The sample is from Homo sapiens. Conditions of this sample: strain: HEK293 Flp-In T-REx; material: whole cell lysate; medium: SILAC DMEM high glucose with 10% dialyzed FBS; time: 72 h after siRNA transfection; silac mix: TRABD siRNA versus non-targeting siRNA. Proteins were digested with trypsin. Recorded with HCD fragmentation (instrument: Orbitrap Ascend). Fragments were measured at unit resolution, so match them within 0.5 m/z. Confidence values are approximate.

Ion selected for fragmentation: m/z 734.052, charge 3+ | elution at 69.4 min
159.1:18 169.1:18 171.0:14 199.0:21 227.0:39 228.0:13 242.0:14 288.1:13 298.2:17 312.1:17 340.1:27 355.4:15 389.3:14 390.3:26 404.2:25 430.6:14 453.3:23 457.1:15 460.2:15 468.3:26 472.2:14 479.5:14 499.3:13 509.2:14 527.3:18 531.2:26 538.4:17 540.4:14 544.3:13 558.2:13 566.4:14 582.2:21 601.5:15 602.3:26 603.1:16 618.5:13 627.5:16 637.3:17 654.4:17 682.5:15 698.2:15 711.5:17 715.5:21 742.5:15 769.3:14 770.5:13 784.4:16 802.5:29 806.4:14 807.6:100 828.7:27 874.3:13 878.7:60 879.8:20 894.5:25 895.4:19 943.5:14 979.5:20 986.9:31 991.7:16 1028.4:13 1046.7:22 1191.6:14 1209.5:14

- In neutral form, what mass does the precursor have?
  Take the m/z, subtract 1.00728, multiply what remains by 3, and you get 2199.134 Da.

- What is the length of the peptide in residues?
  Length: 19 residues.

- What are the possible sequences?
  #1 TWTLC(cam)GTPEYLAPEIILSK(+8), 99%

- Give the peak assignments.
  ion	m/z
y7	807.6
y8	878.7
b7-18	802.5
y4	468.3
b9	1046.7
y8 M+1	879.8
imm(W)	159.1
y9	991.7
y3	355.4
b10	1209.5
b3	389.3
b2	288.1

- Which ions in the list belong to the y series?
  y3, y4, y7, y8 and y9.

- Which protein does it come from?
  cAMP-dependent protein kinase catalytic subunit alpha (PRKACA, P17612), residues 196 to 214 (not unique: other genes encoding it, 2).